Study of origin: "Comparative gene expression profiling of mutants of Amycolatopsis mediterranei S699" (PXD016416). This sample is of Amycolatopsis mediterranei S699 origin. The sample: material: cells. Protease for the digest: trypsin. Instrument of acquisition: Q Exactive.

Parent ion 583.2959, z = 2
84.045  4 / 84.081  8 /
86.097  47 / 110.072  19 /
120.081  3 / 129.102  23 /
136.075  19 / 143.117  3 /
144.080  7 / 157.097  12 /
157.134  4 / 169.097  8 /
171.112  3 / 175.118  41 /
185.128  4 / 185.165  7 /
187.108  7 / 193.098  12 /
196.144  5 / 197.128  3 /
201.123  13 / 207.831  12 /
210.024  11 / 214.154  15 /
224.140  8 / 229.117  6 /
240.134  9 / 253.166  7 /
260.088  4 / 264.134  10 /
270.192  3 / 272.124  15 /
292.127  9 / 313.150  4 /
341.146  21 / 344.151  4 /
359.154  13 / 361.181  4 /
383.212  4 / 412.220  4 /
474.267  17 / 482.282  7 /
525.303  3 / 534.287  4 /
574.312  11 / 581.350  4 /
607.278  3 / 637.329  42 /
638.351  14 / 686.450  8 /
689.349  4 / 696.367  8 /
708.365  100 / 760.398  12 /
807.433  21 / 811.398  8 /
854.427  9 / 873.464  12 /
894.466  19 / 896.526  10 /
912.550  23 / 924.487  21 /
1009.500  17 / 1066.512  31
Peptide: VGDSVAYLADR
Assignment confidence: 99%
Chemical formula: C50H80N14O18; Monoisotopic mass: 1164.5775 Da; Precursor error: -0.2 ppm; Intensity explained: 57%; Species: Amycolatopsis mediterranei; Measured neutral mass: 1164.577 Da; Residues whose order the peaks leave open: A9-D10
What each peak is:
175.118 y(1) +R
361.181 y(3) +AD
474.267 y(4) +L
637.329 y(5) +Y
708.365 y(6) +A
807.433 y(7) +V
894.466 y(8) +S
1009.500 y(9) +D
1066.512 y(10) +G
157.097 b(2) +VG
272.124 b(3) +D
359.154 b(4) +S
341.146 b(4)-H2O
129.102 a(2)
143.117 int(VA-CO)
157.134 int(LA-CO)
169.097 int(SV-H2O)
171.112 int(VA)
185.128 int(LA)
187.108 int(SV)
260.088 int(GDS)
86.097 L/I immonium
136.075 Y immonium